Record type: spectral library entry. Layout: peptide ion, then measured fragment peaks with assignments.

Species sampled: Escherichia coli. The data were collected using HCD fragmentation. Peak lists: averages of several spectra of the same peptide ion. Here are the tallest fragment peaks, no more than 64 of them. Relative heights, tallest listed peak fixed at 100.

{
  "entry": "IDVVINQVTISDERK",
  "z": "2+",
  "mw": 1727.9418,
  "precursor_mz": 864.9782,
  "mz_values": [120.081, 124.476, 124.492, 124.502, 124.508, 124.513, 124.534, 124.542, 124.572, 171.149, 175.119, 179.048, 185.165, 187.107, 199.144, 213.160, 215.102, 229.118, 240.134, 243.108, 282.181, 290.080, 300.191, 301.788, 303.213, 304.161, 314.170, 328.186, 342.177, 342.202, 356.192, 381.249, 399.260, 422.239, 427.254, 432.256, 441.271, 512.344, 540.339, 541.297, 547.283, 634.315, 651.853, 654.381, 669.355, 701.387, 720.352, 747.398, 765.414, 782.440, 801.409, 848.446, 947.515, 1058.550, 1061.520, 1075.573, 1140.427, 1172.591, 1189.616, 1200.583, 1285.676, 1302.700, 1313.667, 1401.769],
  "intensity_values": [3, 6, 6, 7, 8, 9, 8, 8, 4, 7, 4, 7, 6, 2, 8, 6, 6, 34, 2, 7, 2, 4, 7, 10, 9, 4, 17, 100, 3, 4, 6, 3, 20, 4, 52, 29, 10, 4, 9, 3, 5, 24, 3, 4, 3, 2, 3, 12, 3, 6, 3, 46, 30, 4, 4, 19, 4, 9, 64, 3, 7, 40, 3, 9],
  "ion": ["", "", "", "", "", "", "", "", "", "int(VV-CO)", "", "", "int(VI-CO)", "int(DV-CO)", "int(VV)", "int(VI)", "int(DV)", "b2", "", "int(NQ)", "", "", "a3", "", "y2", "", "int(DVV)", "b3", "int(NQV)", "", "int(INQ)", "", "a4", "", "b4", "y3", "", "a5", "b5", "", "y4", "y5", "y11++", "b6", "", "y12++", "", "y6", "b7-NH3", "b7", "", "y7", "y8", "y9-NH3", "", "y9", "", "y10-NH3", "y10", "", "y11-NH3", "y11", "", "y12"]
}
Confidence in the match: 99%

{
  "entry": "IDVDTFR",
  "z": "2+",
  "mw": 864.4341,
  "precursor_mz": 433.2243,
  "mz_values": [69.071, 70.066, 72.081, 74.061, 84.045, 84.081, 86.097, 87.056, 88.040, 101.071, 102.055, 104.053, 110.072, 112.087, 120.081, 129.102, 130.086, 136.076, 143.082, 143.118, 145.097, 147.113, 157.134, 158.092, 169.134, 170.060, 171.113, 173.129, 175.119, 177.102, 183.113, 187.108, 200.139, 201.123, 205.097, 217.082, 218.150, 219.150, 223.155, 229.118, 233.165, 251.150, 261.159, 305.161, 318.123, 322.187, 330.166, 331.234, 423.235, 505.255, 538.262, 604.323, 615.384, 637.330, 660.394, 717.414, 752.357],
  "intensity_values": [4, 9, 23, 1, 2, 7, 100, 1, 1, 1, 2, 4, 9, 1, 44, 7, 3, 3, 2, 2, 1, 5, 3, 2, 1, 2, 1, 3, 10, 3, 5, 1, 2, 11, 3, 1, 3, 1, 3, 9, 10, 1, 5, 1, 1, 1, 1, 1, 8, 5, 5, 6, 1, 7, 1, 2, 6],
  "ion": ["", "", "immonium V", "immonium T", "", "", "immonium L/I", "", "immonium D", "", "", "", "", "immonium R-NH3", "immonium F", "", "", "", "", "", "", "", "", "y1-NH3", "", "", "", "", "y1", "", "", "", "", "a2", "", "int(DT)", "", "", "", "b2", "", "", "", "y2-NH3", "", "y2", "", "", "y3", "", "y4", "", "", "y5", "", "", "y6"]
}
Confidence in the match: 99%

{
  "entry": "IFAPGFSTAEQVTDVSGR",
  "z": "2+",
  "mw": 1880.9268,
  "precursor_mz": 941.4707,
  "mz_values": [155.081, 175.119, 212.103, 219.113, 227.103, 228.098, 233.165, 244.093, 248.070, 261.160, 272.172, 289.162, 302.151, 311.171, 319.107, 319.170, 329.183, 332.197, 356.146, 377.196, 379.146, 418.245, 438.182, 448.167, 454.198, 466.176, 471.223, 534.240, 551.261, 579.259, 622.237, 634.318, 699.312, 716.332, 733.388, 747.346, 773.396, 775.876, 811.399, 830.414, 847.370, 861.444, 943.494, 946.453, 959.503, 990.487, 1003.464, 1056.573, 1061.518, 1118.494, 1162.573, 1173.590, 1185.613, 1189.527, 1249.609, 1302.612, 1320.669, 1396.671, 1411.716, 1415.698, 1416.706, 1453.684, 1525.769, 1550.752],
  "intensity_values": [21, 26, 12, 15, 12, 36, 34, 13, 22, 50, 17, 14, 24, 14, 68, 16, 19, 26, 14, 12, 13, 28, 15, 14, 14, 36, 14, 16, 12, 23, 13, 23, 16, 95, 18, 14, 12, 56, 13, 57, 43, 30, 37, 12, 12, 29, 72, 23, 30, 39, 28, 12, 17, 100, 54, 53, 15, 18, 72, 12, 14, 17, 13, 42],
  "ion": ["int(PG)", "y1", "", "int(FA)", "", "", "a2", "", "", "b2", "", "", "y3-NH3", "int(QVT-H2O)", "", "y3", "int(QVT)", "b3", "", "", "", "y4", "", "", "", "", "", "", "", "", "", "y6", "", "", "y7", "", "", "y15++", "y16++", "", "", "y8", "", "", "", "y9", "", "", "y10", "", "y11", "", "", "", "y12", "", "", "y13", "", "", "", "y14", "", "y15"]
}
Confidence in the match: 99%

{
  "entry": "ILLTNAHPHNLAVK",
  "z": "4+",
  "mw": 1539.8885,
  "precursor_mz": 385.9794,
  "mz_values": [110.072, 115.087, 116.071, 120.081, 129.103, 130.087, 136.076, 142.123, 143.118, 147.113, 152.108, 157.134, 158.093, 169.134, 175.120, 181.109, 187.145, 197.129, 199.181, 209.104, 215.140, 216.099, 227.176, 228.175, 246.182, 274.189, 287.136, 305.137, 317.220, 323.147, 349.164, 379.174, 389.734, 396.200, 424.195, 428.216, 429.224, 430.303, 443.221, 449.261, 458.263, 462.247, 478.740, 493.782, 494.279, 499.763, 509.286, 533.285, 535.287, 537.280, 542.294, 544.347, 550.804, 556.292, 592.817, 601.328, 606.323, 632.354, 657.870, 681.406, 778.460, 915.520, 956.473, 1055.542],
  "intensity_values": [46, 5, 6, 19, 72, 30, 17, 12, 12, 45, 6, 5, 5, 7, 22, 5, 20, 5, 100, 9, 15, 10, 24, 4, 17, 27, 5, 6, 15, 8, 5, 4, 12, 14, 16, 5, 7, 6, 18, 5, 11, 6, 15, 5, 17, 7, 4, 14, 6, 5, 5, 9, 14, 5, 5, 49, 6, 12, 10, 9, 65, 4, 10, 6],
  "ion": ["immonium H", "", "", "", "y1-H2O", "y1-NH3", "", "", "", "y1", "", "", "", "", "", "int(AH-CO)", "int(LT-CO)", "int(LT-H2O)", "a2", "int(AH)", "int(LT)", "int(TN)", "b2", "y2-H2O", "y2", "", "int(TNA)", "", "y3", "int(NAH)", "int(PHN)", "", "y7++", "", "int(TNAH)", "", "", "y4", "int(AHPH)", "", "y8++", "int(PHNL)", "", "y9++", "", "", "", "int(PHNLA)", "", "", "y10-NH3++", "y5", "y10++", "", "y11-NH3++", "y11++", "", "int(PHNLAV)", "y12++", "y6", "y7", "y8", "", ""]
}
Confidence in the match: 99%